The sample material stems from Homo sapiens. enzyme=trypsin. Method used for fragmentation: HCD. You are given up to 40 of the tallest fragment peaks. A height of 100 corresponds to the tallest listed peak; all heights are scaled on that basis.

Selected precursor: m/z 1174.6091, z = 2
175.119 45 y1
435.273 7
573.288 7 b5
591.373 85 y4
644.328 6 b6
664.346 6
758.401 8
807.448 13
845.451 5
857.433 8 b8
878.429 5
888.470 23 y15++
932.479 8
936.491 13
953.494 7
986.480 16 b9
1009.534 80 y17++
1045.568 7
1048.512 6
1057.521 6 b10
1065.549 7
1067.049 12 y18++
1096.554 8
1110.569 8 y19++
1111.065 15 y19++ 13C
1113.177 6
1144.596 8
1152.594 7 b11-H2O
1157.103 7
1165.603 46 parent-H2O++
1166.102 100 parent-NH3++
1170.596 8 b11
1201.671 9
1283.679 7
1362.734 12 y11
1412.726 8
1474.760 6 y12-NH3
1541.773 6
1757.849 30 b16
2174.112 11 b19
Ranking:
  KSDLEANVEALTQ[+0.9840]EIDFLRR (99%)
Formula: C101H166N28O36; Mass error: +0.7 ppm; Intensity explained: 78%; Observed mass: 2347.204 Da; Residues the ladder does not order: L4-E5, N7-V8, T12-D16, F17-R19